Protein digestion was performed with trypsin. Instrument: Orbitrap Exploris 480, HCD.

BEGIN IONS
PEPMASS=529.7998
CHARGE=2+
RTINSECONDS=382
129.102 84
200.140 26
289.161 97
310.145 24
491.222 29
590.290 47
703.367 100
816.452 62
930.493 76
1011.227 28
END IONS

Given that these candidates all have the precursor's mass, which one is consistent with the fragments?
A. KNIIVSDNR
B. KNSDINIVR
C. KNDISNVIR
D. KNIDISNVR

A, namely KNIIVSDNR.

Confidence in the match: confident
Peak annotations: y2 at 289.161; y4 at 491.222; y5 at 590.290; y6 at 703.367; y7 at 816.452; y8 at 930.493